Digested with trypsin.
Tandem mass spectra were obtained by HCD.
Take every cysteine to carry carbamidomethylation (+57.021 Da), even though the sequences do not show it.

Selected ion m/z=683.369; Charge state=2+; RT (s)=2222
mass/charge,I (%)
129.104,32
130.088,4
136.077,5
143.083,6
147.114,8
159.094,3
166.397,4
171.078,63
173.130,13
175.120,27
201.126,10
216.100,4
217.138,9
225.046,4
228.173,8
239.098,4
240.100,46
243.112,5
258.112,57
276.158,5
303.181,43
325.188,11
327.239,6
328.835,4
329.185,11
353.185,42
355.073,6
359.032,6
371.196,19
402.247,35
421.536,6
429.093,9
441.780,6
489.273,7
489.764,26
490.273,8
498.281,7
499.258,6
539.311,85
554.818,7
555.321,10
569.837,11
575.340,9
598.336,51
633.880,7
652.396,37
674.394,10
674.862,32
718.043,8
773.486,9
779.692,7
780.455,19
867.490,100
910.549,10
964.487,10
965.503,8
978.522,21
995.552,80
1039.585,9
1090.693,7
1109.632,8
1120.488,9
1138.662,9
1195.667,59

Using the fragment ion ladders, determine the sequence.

Neutral precursor mass: 1364.723 Da, from m/z 683.369 at charge 2+.

y series from the C-terminal end, starting value H2O + H+ (19.018):
y1 175.120: +156.102 = R
y2 303.181: +128.061 = Q
y3 402.247: +99.066 = V
y4 539.311: +137.064 = H
y5 652.396: +113.085 = L/I
y6 780.455: +128.059 = Q
y7 867.490: +87.035 = S
y8 995.552: +128.062 = Q
y10 1195.667: +200.115 = possibly L/I + S, or T + V
Last y ion to whole peptide (MH+): 170.06 = Q with the terminal +42.01

The b ions, taken from the N-terminus, build up from a proton (1.007):
b1 171.078: +170.071 = Q with the terminal +42.01
b2 258.112: +87.034 = S
b3 371.196: +113.084 = L/I
b4 499.258: +128.062 = Q
b(n) 964.487: +465.229 = an unresolved gap
Taking water and the last b ion from MH+ leaves 383.23 = an unresolved gap

The match is [Acetyl]-QSLQSQIHVQR (calculated mass 1364.716 Da). Note that the steps do not separate L from I.

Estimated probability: 99%
Identified fragments: 143.08 a1, 171.08 b1, 173.13 int(SL-CO), 175.12 y1, 201.13 int(SL), 216.10 int(QS), 240.10 b2-H2O, 258.11 b2, 303.18 y2, 329.19 int(SLQ), 353.19 b3-H2O, 371.20 b3, 402.25 y3, 489.27 y8-H2O 2+, 489.76 y8-NH3 2+, 498.28 y8 2+, 499.26 b4, 539.31 y4, 554.82 y9 2+, 555.32 y9 2+ isotope, 598.34 y10 2+, 652.40 y5, 674.86 p-NH3 2+, 780.46 y6, 867.49 y7, 964.49 b8, 978.52 y8-NH3, 995.55 y8, 1195.67 y10